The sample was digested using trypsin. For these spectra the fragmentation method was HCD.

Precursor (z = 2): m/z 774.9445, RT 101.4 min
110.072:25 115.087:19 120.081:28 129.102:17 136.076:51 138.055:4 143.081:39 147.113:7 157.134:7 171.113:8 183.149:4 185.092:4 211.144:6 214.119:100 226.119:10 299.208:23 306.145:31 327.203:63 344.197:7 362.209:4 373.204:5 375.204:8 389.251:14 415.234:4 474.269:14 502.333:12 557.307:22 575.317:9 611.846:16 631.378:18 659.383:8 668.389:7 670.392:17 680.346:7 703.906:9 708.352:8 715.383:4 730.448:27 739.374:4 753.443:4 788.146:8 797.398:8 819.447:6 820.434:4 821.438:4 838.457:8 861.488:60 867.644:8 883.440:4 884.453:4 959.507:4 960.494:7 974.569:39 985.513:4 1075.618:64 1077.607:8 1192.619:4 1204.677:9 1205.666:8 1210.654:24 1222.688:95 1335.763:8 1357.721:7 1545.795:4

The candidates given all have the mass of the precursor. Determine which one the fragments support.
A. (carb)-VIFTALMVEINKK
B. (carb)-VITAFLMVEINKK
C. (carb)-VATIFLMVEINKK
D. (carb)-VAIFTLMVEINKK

D = (carb)-VAIFTLMVEINKK. Match counts for b and y ions: 11 for A, 11 for B, 14 for C and 19 for D.

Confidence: 0.99
Marked peaks: 115.087 (a1+) | 120.081 (imm F) | 129.102 (y1-H2O+) | 143.081 (b1+) | 147.113 (y1+) | 214.119 (b2+) | 299.208 (a3+) | 327.203 (b3+) | 344.197 (int LMV) | 362.209 (int IFT) | 389.251 (y3+) | 474.269 (b4+) | 502.333 (y4+) | 557.307 (b5-H2O+) | 575.317 (b5+) | 611.846 (y10++) | 631.378 (y5+) | 659.383 (y11-H2O++) | 668.389 (y11++) | 670.392 (b6-H2O+) | 703.906 (y12++) | 730.448 (y6+) | 819.447 (b7+) | 861.488 (y7+) | 974.569 (y8+) | 1075.618 (y9+) | 1204.677 (y10-H2O+) | 1205.666 (y10-NH3+) | 1222.688 (y10+) | 1335.763 (y11+)